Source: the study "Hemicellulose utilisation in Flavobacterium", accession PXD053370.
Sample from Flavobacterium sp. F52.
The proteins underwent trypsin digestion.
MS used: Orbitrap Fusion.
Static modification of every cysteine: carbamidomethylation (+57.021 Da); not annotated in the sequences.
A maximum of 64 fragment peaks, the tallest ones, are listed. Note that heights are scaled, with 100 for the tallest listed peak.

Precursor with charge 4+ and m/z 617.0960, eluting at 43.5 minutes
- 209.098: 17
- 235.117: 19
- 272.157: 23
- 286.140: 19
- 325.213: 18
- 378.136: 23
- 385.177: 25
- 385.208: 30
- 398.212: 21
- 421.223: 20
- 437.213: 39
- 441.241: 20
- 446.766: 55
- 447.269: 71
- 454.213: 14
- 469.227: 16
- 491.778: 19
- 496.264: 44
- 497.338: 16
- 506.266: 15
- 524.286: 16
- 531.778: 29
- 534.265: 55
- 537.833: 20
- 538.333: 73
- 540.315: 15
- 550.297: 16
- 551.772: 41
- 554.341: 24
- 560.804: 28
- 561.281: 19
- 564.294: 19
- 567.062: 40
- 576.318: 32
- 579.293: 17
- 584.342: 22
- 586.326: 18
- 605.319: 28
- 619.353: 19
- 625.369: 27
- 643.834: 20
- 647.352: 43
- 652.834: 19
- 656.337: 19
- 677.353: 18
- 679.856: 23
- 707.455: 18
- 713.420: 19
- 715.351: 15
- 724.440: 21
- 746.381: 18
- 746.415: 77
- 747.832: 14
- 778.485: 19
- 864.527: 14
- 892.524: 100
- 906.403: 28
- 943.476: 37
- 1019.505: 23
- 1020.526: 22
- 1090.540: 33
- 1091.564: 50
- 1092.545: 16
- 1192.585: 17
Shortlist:
#1 ALAEVTKDDFLTAVVPAVEHLVK, probable
Modifications: none | Elemental formula: C113H185N27O34 | Calculated monoisotopic mass: 2464.3577 Da | Matched intensity: 29% | Bond coverage: 8 of 22 | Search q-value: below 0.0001 | Order taken from the database: A1-E4, V5-K7, L11-T12, A13-V15, P16-A17, E19-K23
Matched peaks:
- 209.098: 17 n/a
- 235.117: 19 n/a
- 272.157: 23 n/a
- 286.140: 19 n/a
- 325.213: 18 n/a
- 378.136: 23 n/a
- 385.177: 25 n/a
- 385.208: 30 b4
- 398.212: 21 n/a
- 421.223: 20 n/a
- 437.213: 39 int AVEH
- 441.241: 20 n/a
- 446.766: 55 y8^2
- 447.269: 71 n/a
- 454.213: 14 n/a
- 469.227: 16 n/a
- 491.778: 19 n/a
- 496.264: 44 n/a
- 497.338: 16 n/a
- 506.266: 15 n/a
- 524.286: 16 n/a
- 531.778: 29 n/a
- 534.265: 55 int PAVEH
- 537.833: 20 n/a
- 538.333: 73 n/a
- 540.315: 15 n/a
- 550.297: 16 n/a
- 551.772: 41 n/a
- 554.341: 24 n/a
- 560.804: 28 n/a
- 561.281: 19 n/a
- 564.294: 19 n/a
- 567.062: 40 n/a
- 576.318: 32 n/a
- 579.293: 17 n/a
- 584.342: 22 n/a
- 586.326: 18 n/a
- 605.319: 28 n/a
- 619.353: 19 n/a
- 625.369: 27 y5
- 643.834: 20 b12-H2O^2
- 647.352: 43 int PAVEHL
- 652.834: 19 b12^2
- 656.337: 19 n/a
- 677.353: 18 n/a
- 679.856: 23 b13-NH3^2
- 707.455: 18 n/a
- 713.420: 19 b7
- 715.351: 15 n/a
- 724.440: 21 y6
- 746.381: 18 n/a
- 746.415: 77 n/a
- 747.832: 14 n/a
- 778.485: 19 n/a
- 864.527: 14 n/a
- 892.524: 100 y8
- 906.403: 28 n/a
- 943.476: 37 b9
- 1019.505: 23 n/a
- 1020.526: 22 n/a
- 1090.540: 33 b10
- 1091.564: 50 n/a
- 1092.545: 16 n/a
- 1192.585: 17 n/a